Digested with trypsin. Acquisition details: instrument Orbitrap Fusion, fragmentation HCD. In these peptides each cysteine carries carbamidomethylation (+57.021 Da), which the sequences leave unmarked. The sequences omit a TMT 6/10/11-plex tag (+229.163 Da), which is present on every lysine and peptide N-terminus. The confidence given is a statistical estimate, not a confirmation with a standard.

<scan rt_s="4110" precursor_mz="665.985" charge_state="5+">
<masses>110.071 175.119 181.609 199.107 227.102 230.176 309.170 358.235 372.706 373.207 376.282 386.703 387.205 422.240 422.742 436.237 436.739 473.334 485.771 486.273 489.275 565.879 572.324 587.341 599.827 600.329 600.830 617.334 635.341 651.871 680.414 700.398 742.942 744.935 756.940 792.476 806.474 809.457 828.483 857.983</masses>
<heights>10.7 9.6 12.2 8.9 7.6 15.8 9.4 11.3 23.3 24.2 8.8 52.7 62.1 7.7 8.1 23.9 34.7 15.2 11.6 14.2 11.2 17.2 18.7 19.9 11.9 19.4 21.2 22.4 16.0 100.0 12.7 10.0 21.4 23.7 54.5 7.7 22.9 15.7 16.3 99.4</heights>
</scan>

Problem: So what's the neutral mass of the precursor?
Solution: Neutral mass = 5 × (m/z − 1.00728) = 3324.889 Da.

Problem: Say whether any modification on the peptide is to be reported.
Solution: No, none to report.

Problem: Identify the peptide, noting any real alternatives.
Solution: QMQVGGKDPLVPEENDKTTVIALR
Estimated probability: 0.99

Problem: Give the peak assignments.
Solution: 651.871 [b8++], 857.983 [y13++], 756.940 [b10++], 744.935 [y11++], 806.474 [b11++], 617.334 [b3], 587.341 [internal-NDK], 572.324 [y13+++], 565.879 [y8++], 809.457 [y12++], 680.414 [y10++], 358.235 [b1], 489.275 [b2], 700.398 [b9++], 175.119 [y1], 199.107 [internal-PE-CO], 227.102 [internal-PE]

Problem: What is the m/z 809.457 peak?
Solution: m/z 809.457 is due to y12++, that is, the last 12 residues (EENDKTTVIALR), charge 2+.

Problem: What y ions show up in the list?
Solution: y1, y8, y10, y11, y12 and y13.

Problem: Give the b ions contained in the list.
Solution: b1, b2, b3, b8, b9, b10 and b11.

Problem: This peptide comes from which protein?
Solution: DNA-directed RNA polymerase subunit omega (rpoZ, P0A802), residues 29 to 52.